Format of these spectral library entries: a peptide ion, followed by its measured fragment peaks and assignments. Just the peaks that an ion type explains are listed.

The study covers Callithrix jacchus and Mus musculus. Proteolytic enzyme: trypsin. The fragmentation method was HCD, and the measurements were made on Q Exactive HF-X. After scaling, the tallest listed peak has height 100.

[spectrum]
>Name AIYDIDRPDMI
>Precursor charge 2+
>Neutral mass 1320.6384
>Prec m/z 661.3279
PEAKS
157.133 -> I=100 a2
136.076 -> I=76 Y immonium
185.128 -> I=33 b2
1137.521 -> I=26 y9
974.459 -> I=21 y8
859.421 -> I=20 y7
746.343 -> I=16 y6
279.097 -> I=13 int. YD
631.320 -> I=12 y5
104.053 -> I=10 M immonium
132.102 -> I=7 y1
251.102 -> I=5 int. YD-CO
213.088 -> I=5 int. PD
ID confidence: 0.99

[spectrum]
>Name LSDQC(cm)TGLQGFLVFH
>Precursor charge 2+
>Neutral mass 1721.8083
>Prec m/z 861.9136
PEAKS
120.081 -> I=100 F immonium
156.076 -> I=92 y1
303.145 -> I=79 y2
719.391 -> I=45 y6
201.123 -> I=40 b2
402.214 -> I=35 y3
1118.602 -> I=30 y10
1017.551 -> I=28 y9
515.298 -> I=26 y4
ID confidence: 0.99

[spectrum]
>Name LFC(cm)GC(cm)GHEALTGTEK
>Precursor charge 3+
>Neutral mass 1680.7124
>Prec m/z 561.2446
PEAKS
120.081 -> I=100 F immonium
233.165 -> I=62 a2
129.102 -> I=20 y1-H2O
147.113 -> I=15 y1
848.438 -> I=12 y8
130.086 -> I=11 y1-NH3
261.159 -> I=11 b2
719.393 -> I=10 y7
711.284 -> I=10 y13^2
535.272 -> I=10 y5
434.225 -> I=7 y4
258.144 -> I=7 y2-H2O
276.156 -> I=6 y2
219.043 -> I=5 int. C(cm)G
1042.506 -> I=5 y10
648.351 -> I=5 y6
830.416 -> I=4 y8-H2O
985.481 -> I=3 y9
ID confidence: 0.99

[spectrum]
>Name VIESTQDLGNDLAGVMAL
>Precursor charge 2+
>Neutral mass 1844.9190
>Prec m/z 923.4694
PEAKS
203.085 -> I=100 int. MA
242.150 -> I=95 int. LAG
185.165 -> I=66 a2
175.090 -> I=63 int. MA-CO
1172.540 -> I=61 b11
213.159 -> I=57 b2
203.139 -> I=53 y2
334.178 -> I=42 y3
342.202 -> I=32 b3
288.137 -> I=32 int. GVM
773.364 -> I=32 b7
1413.681 -> I=28 b14
886.449 -> I=25 b8
132.102 -> I=22 y1
228.134 -> I=21 int. AGV
287.099 -> I=18 int. GND
359.174 -> I=17 int. AGVM
658.339 -> I=14 b6
868.439 -> I=14 b8-H2O
1154.524 -> I=13 b11-H2O
ID confidence: 0.99